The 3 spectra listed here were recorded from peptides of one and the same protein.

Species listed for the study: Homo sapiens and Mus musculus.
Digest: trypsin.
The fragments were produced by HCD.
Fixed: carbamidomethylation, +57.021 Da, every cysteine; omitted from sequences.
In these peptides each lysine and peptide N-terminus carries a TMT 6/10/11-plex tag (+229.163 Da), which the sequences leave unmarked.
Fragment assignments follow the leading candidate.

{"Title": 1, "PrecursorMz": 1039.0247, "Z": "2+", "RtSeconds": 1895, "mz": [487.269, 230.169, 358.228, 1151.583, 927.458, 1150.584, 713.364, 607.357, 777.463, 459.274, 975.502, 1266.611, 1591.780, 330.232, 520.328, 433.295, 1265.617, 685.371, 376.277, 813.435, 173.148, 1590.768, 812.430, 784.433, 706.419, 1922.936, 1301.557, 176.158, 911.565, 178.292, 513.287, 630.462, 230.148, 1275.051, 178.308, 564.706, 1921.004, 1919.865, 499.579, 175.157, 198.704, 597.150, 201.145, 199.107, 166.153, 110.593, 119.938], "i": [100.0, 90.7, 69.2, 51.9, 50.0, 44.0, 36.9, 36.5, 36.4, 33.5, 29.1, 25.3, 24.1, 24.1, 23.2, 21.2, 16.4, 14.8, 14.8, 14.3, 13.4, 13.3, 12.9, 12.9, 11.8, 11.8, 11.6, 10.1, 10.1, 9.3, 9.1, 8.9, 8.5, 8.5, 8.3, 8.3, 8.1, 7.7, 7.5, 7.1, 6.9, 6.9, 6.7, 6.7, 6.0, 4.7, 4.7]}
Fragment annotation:
y1 +K 376.277
y2 +G 433.295
y3 +S 520.328
y4 +S 607.357
y6 +AV 777.463
y11 1150.584
y12 +N(+0.98) 1265.617
y15 +PEV 1590.768
b1 +Q 358.228
b2 +E 487.269
b4 +PE 713.364
b5 +V 812.430
b6 +N(+0.98) 927.458
a1 330.232
a2 459.274
a4 685.371
a5 784.433
tag ion 230.169
y11 isotope 1151.583
y12 isotope 1266.611
y15 isotope 1591.780
Top candidate: QEPEVN(+0.98)GGSGDAVSSGK (confidence 99%)

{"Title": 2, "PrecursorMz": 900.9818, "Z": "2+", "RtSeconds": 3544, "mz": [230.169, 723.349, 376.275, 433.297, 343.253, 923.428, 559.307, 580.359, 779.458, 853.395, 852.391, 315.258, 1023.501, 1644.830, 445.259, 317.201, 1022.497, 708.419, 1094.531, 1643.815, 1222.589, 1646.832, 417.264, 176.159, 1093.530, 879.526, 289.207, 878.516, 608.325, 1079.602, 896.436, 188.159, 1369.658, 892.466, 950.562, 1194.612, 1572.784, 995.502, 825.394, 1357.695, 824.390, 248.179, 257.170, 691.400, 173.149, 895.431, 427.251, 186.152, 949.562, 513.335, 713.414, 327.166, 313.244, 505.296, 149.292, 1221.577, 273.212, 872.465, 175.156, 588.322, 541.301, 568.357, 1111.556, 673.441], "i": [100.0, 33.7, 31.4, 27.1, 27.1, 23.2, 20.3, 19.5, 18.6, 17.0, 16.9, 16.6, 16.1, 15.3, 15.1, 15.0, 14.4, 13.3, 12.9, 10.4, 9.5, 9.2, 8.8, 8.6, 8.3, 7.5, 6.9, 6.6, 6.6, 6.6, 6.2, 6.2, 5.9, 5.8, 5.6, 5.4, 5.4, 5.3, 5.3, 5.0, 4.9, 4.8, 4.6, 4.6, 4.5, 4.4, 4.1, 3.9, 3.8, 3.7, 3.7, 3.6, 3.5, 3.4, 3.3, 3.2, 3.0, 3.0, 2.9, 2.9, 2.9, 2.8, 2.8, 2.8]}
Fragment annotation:
y1 +K 376.275
y2 +G 433.297
y3 +F 580.359
y4 +Q 708.419
y5 +A 779.458
y7 +AV 949.562
b1 +S 317.201
b2 +Q 445.259
b3 +Y 608.325
b4 +D 723.349
b5 +E 852.391
b6 +A 923.428
b7 +V 1022.497
b8 +A 1093.530
y4-17 691.400
b2-18 427.251
a1 289.207
a2 417.264
a6 895.431
prec-17^2 892.466
tag ion 230.169
b5 isotope 853.395
b7 isotope 1023.501
Top candidate: SQYDEAVAQFGK (confidence 99%)

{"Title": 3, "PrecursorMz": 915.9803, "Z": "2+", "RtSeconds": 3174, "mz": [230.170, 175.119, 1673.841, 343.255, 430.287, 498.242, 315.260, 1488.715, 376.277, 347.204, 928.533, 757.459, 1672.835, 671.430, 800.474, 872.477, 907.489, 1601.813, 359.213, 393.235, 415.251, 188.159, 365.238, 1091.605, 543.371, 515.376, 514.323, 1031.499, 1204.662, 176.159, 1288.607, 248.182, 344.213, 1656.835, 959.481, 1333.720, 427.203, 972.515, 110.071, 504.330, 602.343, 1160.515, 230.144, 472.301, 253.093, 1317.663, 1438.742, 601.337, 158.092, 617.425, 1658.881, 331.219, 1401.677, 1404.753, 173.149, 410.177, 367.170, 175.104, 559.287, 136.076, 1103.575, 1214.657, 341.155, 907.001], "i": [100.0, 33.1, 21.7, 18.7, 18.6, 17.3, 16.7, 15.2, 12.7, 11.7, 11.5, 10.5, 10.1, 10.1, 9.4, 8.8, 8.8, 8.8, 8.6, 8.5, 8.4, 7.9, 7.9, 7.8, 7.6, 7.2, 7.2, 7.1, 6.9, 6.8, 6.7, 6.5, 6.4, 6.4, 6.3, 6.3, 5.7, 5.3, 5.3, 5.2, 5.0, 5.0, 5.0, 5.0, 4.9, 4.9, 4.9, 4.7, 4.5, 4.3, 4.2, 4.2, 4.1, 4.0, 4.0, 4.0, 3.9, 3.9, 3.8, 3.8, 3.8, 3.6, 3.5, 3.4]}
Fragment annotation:
y1 +R 175.119
y3 +HD 427.203
y4 +A 498.242
y8 1031.499
y10 +QE 1288.607
y11 +L 1401.677
y12 +S 1488.715
b1 +L 343.255
b2 +S 430.287
b3 +L 543.371
b4 +Q 671.430
b5 +E 800.474
b6 +Q 928.533
b7 +Y 1091.605
b8 +L 1204.662
b9 +E 1333.720
b10 +A 1404.753
b12 +HD 1656.835
y1-17 158.092
y3-17 410.177
a1 315.260
a3 515.376
internal HD 253.093
H immonium 110.071
Y immonium 136.076
tag ion 230.170
Top candidate: LSLQEQYLEAHDR (confidence 99%)

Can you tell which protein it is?
Nuclear autoantigenic sperm protein (Nasp, Q99MD9, Mus musculus).

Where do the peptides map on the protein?
LSLQEQYLEAHDR (555-567), SQYDEAVAQFGK (584-595), QEPEVNGGSGDAVSSGK (723-739).

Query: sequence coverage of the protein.
Covered: 42 of 773 residues = 5%.